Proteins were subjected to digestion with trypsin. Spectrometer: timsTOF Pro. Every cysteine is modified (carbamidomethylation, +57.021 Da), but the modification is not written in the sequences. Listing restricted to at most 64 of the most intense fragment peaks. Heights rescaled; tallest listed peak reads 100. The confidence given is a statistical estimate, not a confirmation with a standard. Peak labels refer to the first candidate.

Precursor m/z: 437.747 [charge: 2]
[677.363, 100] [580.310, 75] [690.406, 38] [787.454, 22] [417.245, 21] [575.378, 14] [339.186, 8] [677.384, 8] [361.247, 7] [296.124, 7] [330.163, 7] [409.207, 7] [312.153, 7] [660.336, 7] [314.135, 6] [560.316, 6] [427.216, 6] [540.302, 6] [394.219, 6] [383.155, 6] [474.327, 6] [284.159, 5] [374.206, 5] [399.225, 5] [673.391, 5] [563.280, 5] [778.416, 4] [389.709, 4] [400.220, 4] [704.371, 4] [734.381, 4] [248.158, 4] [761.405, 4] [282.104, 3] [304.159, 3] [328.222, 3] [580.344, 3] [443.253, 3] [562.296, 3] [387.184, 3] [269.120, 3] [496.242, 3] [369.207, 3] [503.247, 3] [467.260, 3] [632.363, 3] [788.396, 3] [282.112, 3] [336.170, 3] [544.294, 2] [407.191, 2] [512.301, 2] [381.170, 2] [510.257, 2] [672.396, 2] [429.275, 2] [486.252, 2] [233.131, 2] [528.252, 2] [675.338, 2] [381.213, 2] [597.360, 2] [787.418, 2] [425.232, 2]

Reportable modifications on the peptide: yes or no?
Modifications to report: none.

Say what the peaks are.
690.406 is y6, 787.454 is y7, 575.378 is y5, 361.247 is y3, 296.124 is PDT-H2O internal, 330.163 is DTI internal, 312.153 is DTI-H2O internal, 314.135 is PDT internal, 427.216 is PDTI internal, 540.302 is PDTIL internal, 383.155 is b4-H2O, 474.327 is y4, 248.158 is y2, 328.222 is TIL internal, 443.253 is DTIL internal, 496.242 is b5-H2O, 282.112 is b3-H2O, 672.396 is y6-H2O

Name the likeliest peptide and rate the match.
SPDTILTK
Certainty: very high

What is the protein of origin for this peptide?
Probable eukaryotic translation initiation factor 2 subunit beta (tif212, P56329), residues 278 to 285.